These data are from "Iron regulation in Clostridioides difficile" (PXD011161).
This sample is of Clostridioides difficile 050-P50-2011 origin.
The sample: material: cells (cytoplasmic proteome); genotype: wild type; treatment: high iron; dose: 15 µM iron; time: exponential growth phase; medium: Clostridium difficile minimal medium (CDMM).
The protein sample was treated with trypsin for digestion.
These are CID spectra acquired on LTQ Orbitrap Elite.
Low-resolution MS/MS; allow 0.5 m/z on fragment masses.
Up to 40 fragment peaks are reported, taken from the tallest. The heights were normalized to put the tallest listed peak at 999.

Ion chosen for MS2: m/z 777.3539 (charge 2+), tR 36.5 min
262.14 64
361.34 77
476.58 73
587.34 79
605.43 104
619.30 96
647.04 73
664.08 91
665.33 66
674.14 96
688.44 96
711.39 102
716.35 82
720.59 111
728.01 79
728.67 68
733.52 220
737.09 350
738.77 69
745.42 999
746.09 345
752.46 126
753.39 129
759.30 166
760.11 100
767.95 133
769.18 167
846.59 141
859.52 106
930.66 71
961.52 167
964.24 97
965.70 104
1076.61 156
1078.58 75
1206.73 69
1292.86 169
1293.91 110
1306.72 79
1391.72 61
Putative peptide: NM(ox)SEDDLKEDITK - high, 99%
PTMs: oxidation on M2 | Chemical formula: C62H104N16O28S | Calculated mass: 1552.6927 Da | Mass error: +0.4 ppm | Intensity explained: 31% | Bonds covered: 10 of 12 | Residues whose order the peaks leave open: S3-E4, T12-K13
Fragment matches:
361.34 y3 +ITK
605.43 y5 +ED
733.52 y6 +K
846.59 y7 +L
961.52 y8 +D
1076.61 y9 +D
1292.86 y11 +SE
647.04 y11(2+)
720.59 y12(2+) +M(ox)
262.14 b2 +NM(ox)
1078.58 b9
1306.72 b11 +DI
587.34 y5-H2O
711.39 y12-H2O(2+)
1293.91 y11 13C